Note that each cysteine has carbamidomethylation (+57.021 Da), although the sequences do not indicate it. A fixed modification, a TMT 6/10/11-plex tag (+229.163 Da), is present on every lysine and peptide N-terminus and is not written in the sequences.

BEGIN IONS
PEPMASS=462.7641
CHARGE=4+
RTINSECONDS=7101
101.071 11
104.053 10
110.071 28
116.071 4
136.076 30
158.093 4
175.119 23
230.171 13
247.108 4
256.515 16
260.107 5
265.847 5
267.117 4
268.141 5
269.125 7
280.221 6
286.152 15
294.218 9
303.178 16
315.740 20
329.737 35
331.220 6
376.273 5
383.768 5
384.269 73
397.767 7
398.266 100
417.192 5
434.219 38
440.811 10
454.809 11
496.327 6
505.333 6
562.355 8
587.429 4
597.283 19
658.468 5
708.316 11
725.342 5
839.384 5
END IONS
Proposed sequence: KAHLTNQYMQR
Assignment confidence: 99%
Precursor mass error: +1.7 ppm
Bonds covered: 10 of 10
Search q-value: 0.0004
Organism: Mus musculus
Peak identities:
- 175.12: y1
- 303.18: y2
- 434.22: y3
- 597.28: y4
- 725.34: y5
- 839.38: y6
- 587.43: b1
- 294.22: b1²⁺
- 658.47: b2
- 329.74: b2²⁺
- 398.27: b3²⁺
- 265.85: b3³⁺
- 454.81: b4²⁺
- 505.33: b5²⁺
- 562.36: b6²⁺
- 158.09: y1-NH3
- 286.15: y2-NH3
- 417.19: y3-NH3
- 708.32: y5-NH3
- 496.33: b5-H2O²⁺
- 260.11: int MQ
- 101.07: imm Q
- 104.05: imm M
- 110.07: imm H
- 136.08: imm Y
- 230.17: cleaved tag

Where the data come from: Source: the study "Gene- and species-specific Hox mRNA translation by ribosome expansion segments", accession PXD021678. The specimen is from Mus musculus. Digested with trypsin. Run on LTQ Orbitrap Elite, fragmented with HCD.